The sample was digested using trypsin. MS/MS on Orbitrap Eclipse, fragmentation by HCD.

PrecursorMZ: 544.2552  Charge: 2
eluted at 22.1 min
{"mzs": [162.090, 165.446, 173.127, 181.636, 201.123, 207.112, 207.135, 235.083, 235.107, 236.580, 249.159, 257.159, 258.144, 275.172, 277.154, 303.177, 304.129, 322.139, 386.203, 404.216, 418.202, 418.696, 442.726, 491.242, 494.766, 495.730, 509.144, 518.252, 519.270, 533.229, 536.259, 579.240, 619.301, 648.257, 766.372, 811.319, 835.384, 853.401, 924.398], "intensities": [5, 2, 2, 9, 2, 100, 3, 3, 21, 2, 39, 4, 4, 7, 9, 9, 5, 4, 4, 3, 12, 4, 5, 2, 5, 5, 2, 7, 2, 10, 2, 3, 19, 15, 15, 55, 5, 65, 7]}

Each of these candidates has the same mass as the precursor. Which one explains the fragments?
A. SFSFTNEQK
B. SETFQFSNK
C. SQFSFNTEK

It is A, SFSFTNEQK. b and y ions with a match: 8 for A, 0 for B and 1 for C.

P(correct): 0.99
Peak identities:
  275.172 y2
  404.216 y3
  518.252 y4
  619.301 y5
  766.372 y6
  853.401 y7
  235.107 b2
  322.139 b3
  257.159 y2-H2O
  258.144 y2-NH3
  386.203 y3-H2O
  835.384 y7-H2O
  418.202 y7-H2O^2+
  418.696 y7-NH3^2+
  304.129 b3-H2O
  207.112 a2